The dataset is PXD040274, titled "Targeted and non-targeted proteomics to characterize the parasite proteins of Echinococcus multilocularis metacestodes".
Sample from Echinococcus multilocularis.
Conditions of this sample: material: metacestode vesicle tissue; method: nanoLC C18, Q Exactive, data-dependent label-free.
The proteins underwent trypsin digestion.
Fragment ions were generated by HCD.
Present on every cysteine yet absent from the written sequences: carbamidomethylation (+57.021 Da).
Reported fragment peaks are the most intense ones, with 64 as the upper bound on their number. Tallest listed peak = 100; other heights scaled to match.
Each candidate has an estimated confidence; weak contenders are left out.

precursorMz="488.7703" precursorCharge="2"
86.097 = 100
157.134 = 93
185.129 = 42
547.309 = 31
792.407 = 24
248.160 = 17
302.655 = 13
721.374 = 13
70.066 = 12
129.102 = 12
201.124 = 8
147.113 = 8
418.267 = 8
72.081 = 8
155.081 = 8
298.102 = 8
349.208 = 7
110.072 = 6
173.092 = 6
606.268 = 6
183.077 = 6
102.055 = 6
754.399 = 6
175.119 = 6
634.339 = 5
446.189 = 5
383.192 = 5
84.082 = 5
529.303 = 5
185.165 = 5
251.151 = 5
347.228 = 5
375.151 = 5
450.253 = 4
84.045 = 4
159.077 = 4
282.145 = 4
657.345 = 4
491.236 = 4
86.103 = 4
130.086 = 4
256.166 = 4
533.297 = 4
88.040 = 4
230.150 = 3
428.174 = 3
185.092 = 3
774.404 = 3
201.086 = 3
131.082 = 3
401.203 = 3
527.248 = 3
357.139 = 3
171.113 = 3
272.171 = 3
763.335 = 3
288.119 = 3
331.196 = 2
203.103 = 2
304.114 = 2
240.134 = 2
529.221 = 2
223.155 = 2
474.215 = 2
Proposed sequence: ALASTDAVTK (confident, 99%)
Mods: none
Molecular formula: C41H73N11O16
Theoretical neutral mass: 975.5237 Da
Precursor error: +2.4 ppm
Intensity explained: 65%
Source protein: Sj ts4 protein (EmuJ_000393000, A0A068XWY5)
Location: 74-83
Neutral mass: 975.526 Da
Fragment annotation: 72.08 (imm V) | 84.08 (imm K-17) | 86.10 (imm L/I) | 88.04 (imm D) | 129.10 (y1-18) | 130.09 (y1-17) | 131.08 (int. AS-28) | 147.11 (y1) | 157.13 (a2) | 159.08 (int. AS) | 171.11 (int. AV) | 185.13 (b2) | 201.12 (int. VT) | 230.15 (y2-18) | 248.16 (y2) | 256.17 (b3) | 288.12 (int. TDA) | 304.11 (int. STD) | 347.23 (y3) | 375.15 (int. ASTD) | 418.27 (y4) | 533.30 (y5) | 634.34 (y6) | 721.37 (y7) | 774.40 (y8-18) | 792.41 (y8)